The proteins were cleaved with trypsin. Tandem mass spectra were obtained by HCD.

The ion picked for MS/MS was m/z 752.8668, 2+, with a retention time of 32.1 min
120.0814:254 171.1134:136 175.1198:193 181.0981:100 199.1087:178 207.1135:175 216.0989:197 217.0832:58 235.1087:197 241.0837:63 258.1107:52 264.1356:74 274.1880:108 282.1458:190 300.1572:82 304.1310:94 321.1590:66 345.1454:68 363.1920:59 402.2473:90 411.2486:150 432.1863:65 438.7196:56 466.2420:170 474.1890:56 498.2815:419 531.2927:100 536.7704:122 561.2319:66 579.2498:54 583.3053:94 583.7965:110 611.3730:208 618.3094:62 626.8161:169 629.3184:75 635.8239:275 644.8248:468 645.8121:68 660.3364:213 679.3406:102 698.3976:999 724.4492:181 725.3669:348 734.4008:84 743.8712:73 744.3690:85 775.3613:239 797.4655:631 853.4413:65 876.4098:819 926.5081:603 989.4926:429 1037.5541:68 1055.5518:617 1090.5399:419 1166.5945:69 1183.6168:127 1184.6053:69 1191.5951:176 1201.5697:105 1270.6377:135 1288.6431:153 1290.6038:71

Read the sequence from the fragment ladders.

The 2+ precursor at m/z 752.8668 corresponds to a neutral mass of 1503.719 Da.

y-ion series, C-terminus onward, starting at 19.018 (water plus a proton):
y1 175.1198: +156.1020 = R
y2 274.1880: +99.0682 = V
y3 411.2486: +137.0606 = H
y4 498.2815: +87.0329 = S
y6 698.3976: +200.1161 = a gap that may be L/I + S, or T + V (this step gives no order)
y7 797.4655: +99.0679 = V
y8 926.5081: +129.0426 = E
y9 1055.5518: +129.0437 = E
y10 1183.6168: +128.0650 = Q
y11 1270.6377: +87.0209 = S
Mass difference, last y ion to MH+: 234.09 = a gap that may be A + Y, or F + S (this step gives no order)

Stepping through the b ions from the N-terminus, beginning from a proton (1.007):
b2 235.1087: +234.1014 = a gap that may be A + Y, or F + S, or H + P (this step gives no order)
b? 579.2498: +344.1411 = residues not identified by this step

That gives <gap 234.1014>SQEEV<gap 200.1161>SHVR; these steps do not settle the rest.

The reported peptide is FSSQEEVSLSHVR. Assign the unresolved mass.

234.1014: FS, 234.100 by calculation
200.1161: SL, 200.116 by calculation
The whole peptide comes to 1503.732 Da, against 1503.719 measured.

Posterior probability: 90%
Identified fragments: y6 (698.3976), y7 (797.4655), y9 (1055.5518), y8 (926.5081), y4 (498.2815), y11++ (635.8239), imm(F) (120.0814), internal SQ (216.0989), b2 (235.1087), y1 (175.1198), a2 (207.1135), y11-H2O++ (626.8161), y3 (411.2486), y11 (1270.6377), y10 (1183.6168), y10-NH3++ (583.7965), y2 (274.1880), y12++ (679.3406), b3-H2O (304.1310), y10-H2O++ (583.3053), parent-NH3++ (744.3690), parent-H2O++ (743.8712), y10-NH3 (1166.5945), y9-H2O (1037.5541), b5-H2O (561.2319), b4-H2O (432.1863), b5 (579.2498), internal QE (258.1107)